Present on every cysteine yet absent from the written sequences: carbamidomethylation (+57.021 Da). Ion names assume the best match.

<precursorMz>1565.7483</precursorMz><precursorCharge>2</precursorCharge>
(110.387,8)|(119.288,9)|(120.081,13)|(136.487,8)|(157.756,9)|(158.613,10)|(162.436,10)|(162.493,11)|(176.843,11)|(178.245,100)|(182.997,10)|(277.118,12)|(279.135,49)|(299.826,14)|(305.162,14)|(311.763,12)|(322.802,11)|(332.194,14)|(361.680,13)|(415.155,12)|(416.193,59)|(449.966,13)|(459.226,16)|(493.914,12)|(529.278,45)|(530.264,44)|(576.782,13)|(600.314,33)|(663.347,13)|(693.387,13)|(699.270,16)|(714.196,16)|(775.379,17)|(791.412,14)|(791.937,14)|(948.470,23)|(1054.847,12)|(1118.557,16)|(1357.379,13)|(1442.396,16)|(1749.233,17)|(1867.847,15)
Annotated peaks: F immonium 120.081 | b3 416.193 | b4 529.278 | b5 600.314 | y9 948.470 | y18 1867.847
Candidate peptides:
#1 [Delta:H(2)C(2)]-NFQLASGSLFTAPDASTDFSVTVDQTGAEK (tentative, 40%)
Observed mass: 3129.482 Da

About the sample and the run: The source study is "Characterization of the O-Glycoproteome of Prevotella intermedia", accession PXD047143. The sample under study is from Prevotella intermedia ATCC 25611 = DSM 20706. Experimental condition: strain: ATCC 25611. Peptides were generated by digestion with trypsin. Spectrometer: Orbitrap Fusion Lumos.